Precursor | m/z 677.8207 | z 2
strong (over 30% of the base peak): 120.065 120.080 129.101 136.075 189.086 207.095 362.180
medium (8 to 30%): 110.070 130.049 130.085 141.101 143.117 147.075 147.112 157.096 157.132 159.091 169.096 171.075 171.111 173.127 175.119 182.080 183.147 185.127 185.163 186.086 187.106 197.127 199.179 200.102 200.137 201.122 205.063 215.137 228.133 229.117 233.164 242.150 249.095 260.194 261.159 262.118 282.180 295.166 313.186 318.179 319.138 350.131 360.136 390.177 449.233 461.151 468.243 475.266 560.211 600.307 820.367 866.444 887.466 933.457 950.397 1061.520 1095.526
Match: GVLGYTEDDVVST
Conf.: 55%
Neutral mass: 1353.627 Da
Fragment assignments:
y1 120.065
a2 129.101
immonium Y 136.075
b2 157.096
y2-H2O 189.086
y2 207.095
int. TEDD 461.151
b9 950.397

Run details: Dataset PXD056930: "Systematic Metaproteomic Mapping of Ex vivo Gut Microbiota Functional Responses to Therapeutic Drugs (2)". The proteins were cleaved with trypsin. Spectra from Orbitrap Exploris 480, fragmentation method HCD.